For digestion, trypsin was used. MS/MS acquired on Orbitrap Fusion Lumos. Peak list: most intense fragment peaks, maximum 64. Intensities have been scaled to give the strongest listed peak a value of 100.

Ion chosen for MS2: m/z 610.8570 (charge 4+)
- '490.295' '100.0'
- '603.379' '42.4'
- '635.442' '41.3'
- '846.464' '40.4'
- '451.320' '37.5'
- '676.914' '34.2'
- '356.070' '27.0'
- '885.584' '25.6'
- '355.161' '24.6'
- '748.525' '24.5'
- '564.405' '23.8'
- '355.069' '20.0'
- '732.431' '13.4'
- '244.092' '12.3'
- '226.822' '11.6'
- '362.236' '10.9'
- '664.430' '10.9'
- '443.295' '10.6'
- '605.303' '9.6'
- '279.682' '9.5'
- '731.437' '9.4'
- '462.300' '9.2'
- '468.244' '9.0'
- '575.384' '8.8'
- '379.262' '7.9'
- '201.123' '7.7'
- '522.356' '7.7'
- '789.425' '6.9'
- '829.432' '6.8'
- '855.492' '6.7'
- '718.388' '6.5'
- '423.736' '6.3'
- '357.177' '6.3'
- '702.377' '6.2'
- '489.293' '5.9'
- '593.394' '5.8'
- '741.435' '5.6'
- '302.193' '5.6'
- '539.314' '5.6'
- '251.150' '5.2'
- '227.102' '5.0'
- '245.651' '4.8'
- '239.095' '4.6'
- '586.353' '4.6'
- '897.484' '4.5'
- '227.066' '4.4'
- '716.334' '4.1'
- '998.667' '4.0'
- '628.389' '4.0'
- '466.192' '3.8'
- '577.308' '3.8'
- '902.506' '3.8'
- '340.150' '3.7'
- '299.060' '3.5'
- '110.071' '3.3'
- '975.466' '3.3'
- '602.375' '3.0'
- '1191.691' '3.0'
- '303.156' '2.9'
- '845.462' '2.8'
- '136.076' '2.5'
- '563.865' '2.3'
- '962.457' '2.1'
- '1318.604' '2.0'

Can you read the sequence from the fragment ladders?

The precursor, m/z 610.8570 with charge state 4+, has neutral mass 2439.399 Da.

Stepping through the y ions from the C-terminus, beginning from water plus a proton (19.018):
y1 451.320: +432.302 = K(+304.21)
y2 564.405: +113.085 = L/I
y3 635.442: +71.037 = A
y4 748.525: +113.083 = L/I
y5 885.584: +137.059 = H
y6 998.667: +113.083 = L/I
Between the last y ion and the whole peptide (MH+): 1441.74 = an unassigned stretch

b series, read from the N-terminus, beginning at a proton (1.007):
b1 362.236: +361.229 = G with the terminal +304.21
b2 490.295: +128.059 = Q
b3 603.379: +113.084 = L/I
b4 731.437: +128.058 = Q
b5 846.464: +115.027 = D

b 846.464 plus y 998.667 differs from the neutral mass plus two protons by 596.28 = an unassigned stretch

Result: (tmtpro)-GQLQD[596.28]LHLALK(tmtpro), incomplete where a mass is shown. L = Leu or Ile.

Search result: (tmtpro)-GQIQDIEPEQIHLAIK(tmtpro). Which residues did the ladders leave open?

IEPEQ weighs 596.281, for the gap of 596.28.
Peptide mass: 2439.398 Da (calculated).

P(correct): 99%
What each peak is: {"y1": 451.320, "y2": 564.405, "y3": 635.442, "y4": 748.525, "y5": 885.584, "y5 2+": 443.295, "y6": 998.667, "y7 2+": 563.865, "y8 2+": 628.389, "y9 2+": 676.914, "y10 2+": 741.435, "y12 2+": 855.492, "b1": 362.236, "b2": 490.295, "b3": 603.379, "b4": 731.437, "b5": 846.464, "y10-H2O 2+": 732.431, "b3-NH3": 586.353, "b5-NH3": 829.432, "a2": 462.300, "a3": 575.384, "internal EP": 227.102, "internal QD": 244.092, "internal IH": 251.150, "internal PEQ": 355.161, "internal IQD": 357.177, "internal PEQI": 468.244, "internal PEQIH": 605.303, "internal PEQIHL": 718.388, "imm(H)": 110.071}